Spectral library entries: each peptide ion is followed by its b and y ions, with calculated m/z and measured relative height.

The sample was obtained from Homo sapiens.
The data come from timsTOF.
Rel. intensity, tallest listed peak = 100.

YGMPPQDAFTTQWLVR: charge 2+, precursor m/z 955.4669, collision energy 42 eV
- 274.187 80.7 (y2)
- 352.133 78.4 (b3)
- 573.351 100.0 (y4)
- 674.297 33.0 (b6)
- 789.324 95.5 (b7)
- 802.457 44.3 (y6)
- 860.361 68.2 (b8)
- 903.505 80.7 (y7)
- 1050.573 56.8 (y8)
- 1121.610 35.2 (y9)
- 1236.637 67.0 (y10)

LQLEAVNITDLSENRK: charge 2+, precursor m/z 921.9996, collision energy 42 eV
- 242.150 45.3 (b2)
- 355.234 29.7 (b3)
- 484.277 100.0 (b4)
- 546.299 36.5 (y4)
- 555.314 33.8 (b5)
- 633.331 38.5 (y5)
- 654.382 67.6 (b6)
- 746.416 48.7 (y6)
- 861.442 48.0 (y7)
- 881.509 29.7 (b8)
- 962.490 36.5 (y8)
- 1075.574 52.1 (y9)
- 1189.617 33.8 (y10)
- 1288.686 52.1 (y11)
- 1359.723 66.2 (y12)

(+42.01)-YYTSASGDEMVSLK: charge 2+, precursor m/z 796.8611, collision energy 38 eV
- 260.197 25.1 (y2)
- 347.229 30.7 (y3)
- 369.145 100.0 (b2)
- 446.297 20.6 (y4)
- 470.192 73.9 (b3)
- 557.224 14.1 (b4)
- 577.338 18.7 (y5)
- 628.261 31.3 (b5)
- 706.380 17.5 (y6)
- 715.293 22.4 (b6)
- 821.407 11.4 (y7)
- 878.429 31.6 (y8)
- 887.342 8.9 (b8)
- 965.461 37.4 (y9)
- 1016.384 20.6 (b9)
- 1036.498 30.1 (y10)
- 1123.530 22.4 (y11)
- 1147.425 10.7 (b10)
- 1224.578 44.2 (y12)
- 1246.493 17.8 (b11)
- 1387.641 16.0 (y13)

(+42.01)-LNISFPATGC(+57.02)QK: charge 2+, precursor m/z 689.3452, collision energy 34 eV
- 270.145 12.6 (b2)
- 383.229 17.6 (b3)
- 435.202 14.6 (y3)
- 470.261 23.4 (b4)
- 492.223 14.2 (y4)
- 593.271 14.2 (y5)
- 617.329 5.6 (b5)
- 664.308 24.2 (y6)
- 714.382 16.4 (b6)
- 761.361 100.0 (y7)
- 886.467 12.0 (b8)
- 908.429 31.5 (y8)
- 995.461 68.1 (y9)
- 1108.546 11.2 (y10)
- 1222.589 25.8 (y11)
- 1231.578 12.0 (b11)